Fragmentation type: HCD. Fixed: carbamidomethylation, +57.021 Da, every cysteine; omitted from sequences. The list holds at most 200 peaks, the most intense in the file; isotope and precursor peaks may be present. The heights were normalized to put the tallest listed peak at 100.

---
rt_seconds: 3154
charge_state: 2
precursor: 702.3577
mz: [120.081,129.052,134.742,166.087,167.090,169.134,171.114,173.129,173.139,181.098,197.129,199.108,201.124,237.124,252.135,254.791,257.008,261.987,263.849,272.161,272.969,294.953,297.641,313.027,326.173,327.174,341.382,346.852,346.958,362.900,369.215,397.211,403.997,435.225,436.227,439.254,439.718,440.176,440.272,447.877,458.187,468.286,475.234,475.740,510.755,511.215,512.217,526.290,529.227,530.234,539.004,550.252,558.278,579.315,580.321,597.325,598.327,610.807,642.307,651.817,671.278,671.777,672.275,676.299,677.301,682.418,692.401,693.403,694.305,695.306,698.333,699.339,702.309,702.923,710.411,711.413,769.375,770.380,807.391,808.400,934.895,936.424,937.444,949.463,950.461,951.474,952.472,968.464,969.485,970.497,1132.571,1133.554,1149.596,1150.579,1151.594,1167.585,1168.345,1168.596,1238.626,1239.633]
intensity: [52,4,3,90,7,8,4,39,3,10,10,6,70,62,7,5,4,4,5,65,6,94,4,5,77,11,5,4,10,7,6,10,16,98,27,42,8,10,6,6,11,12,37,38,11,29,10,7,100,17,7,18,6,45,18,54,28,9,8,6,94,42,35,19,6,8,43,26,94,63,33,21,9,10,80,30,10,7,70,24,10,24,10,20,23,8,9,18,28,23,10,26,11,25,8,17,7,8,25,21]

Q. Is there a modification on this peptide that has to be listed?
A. None.

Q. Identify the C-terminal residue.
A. F, that is, phenylalanine.

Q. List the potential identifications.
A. SIAPVEIGSDPTAF 99%

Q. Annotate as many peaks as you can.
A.
ion	m/z
y1	166.09
y2	237.12
y4	435.23
y5	550.25
y7	694.31
y8	807.39
y9	936.42
b2	201.12
b3	272.16
b4	369.22
b5	468.29
b6	597.33
b7	710.41
b10	969.49
b12	1167.59
b13	1238.63
y7-H2O	676.30
b6-H2O	579.32
b7-H2O	692.40
a2	173.13
a7	682.42
internal PV-CO	169.13
internal IG	171.11
internal PT-H2O	181.10
internal PV	197.13
internal PT	199.11
internal PVE	326.17
internal APVE	397.21
internal PVEI	439.25
immonium F	120.08
y1 13C	167.09
internal PVE 13C	327.17
y4 13C	436.23
b6-H2O 13C	580.32
b6 13C	598.33
y7-H2O 13C	677.30
b7-H2O 13C	693.40
y7 13C	695.31
b7 13C	711.41
y8 13C	808.40
b10 13C	970.50
b12 13C	1168.60
b13 13C	1239.63

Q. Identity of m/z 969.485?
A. Peak at m/z 969.485, assigned b10: the first 10 residues (SIAPVEIGSD), charge 1+.